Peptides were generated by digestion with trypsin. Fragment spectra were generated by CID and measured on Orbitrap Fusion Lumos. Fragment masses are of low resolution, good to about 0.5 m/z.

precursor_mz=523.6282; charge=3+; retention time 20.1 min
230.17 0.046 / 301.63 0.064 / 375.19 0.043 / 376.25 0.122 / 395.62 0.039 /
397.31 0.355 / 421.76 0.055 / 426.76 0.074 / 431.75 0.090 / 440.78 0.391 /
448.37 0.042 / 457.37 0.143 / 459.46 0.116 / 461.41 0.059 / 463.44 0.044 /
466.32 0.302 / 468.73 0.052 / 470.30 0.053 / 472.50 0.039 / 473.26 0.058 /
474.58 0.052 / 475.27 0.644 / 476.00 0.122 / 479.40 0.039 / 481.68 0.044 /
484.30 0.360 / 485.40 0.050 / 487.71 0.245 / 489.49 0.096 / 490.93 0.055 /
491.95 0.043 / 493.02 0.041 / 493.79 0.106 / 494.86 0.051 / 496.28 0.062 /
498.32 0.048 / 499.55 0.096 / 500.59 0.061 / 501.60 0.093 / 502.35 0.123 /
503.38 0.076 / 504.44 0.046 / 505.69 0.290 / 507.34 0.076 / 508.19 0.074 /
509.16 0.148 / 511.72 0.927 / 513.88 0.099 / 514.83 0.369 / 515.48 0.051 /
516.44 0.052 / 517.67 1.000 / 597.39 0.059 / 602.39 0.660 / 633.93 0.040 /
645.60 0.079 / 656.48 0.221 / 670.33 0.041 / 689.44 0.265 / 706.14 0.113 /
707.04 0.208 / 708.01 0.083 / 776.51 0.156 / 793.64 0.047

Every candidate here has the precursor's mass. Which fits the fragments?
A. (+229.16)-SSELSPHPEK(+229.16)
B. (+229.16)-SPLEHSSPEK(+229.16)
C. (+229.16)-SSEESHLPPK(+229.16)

Pick B, (+229.16)-SPLEHSSPEK(+229.16). How many b and y ions match? 6 for A, 13 for B and 4 for C.

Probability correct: 99%
Labelled peaks: y1 = 376.25, b5++ = 397.31, b6-H2O++ = 431.75, b6++ = 440.78, y6++ = 457.37, b7-H2O++ = 475.27, b7++ = 484.30, prec-H2O+++ = 517.67, b9++ = 597.39, y3 = 602.39, b4 = 656.48, y4 = 689.44, y5 = 776.51, b5 = 793.64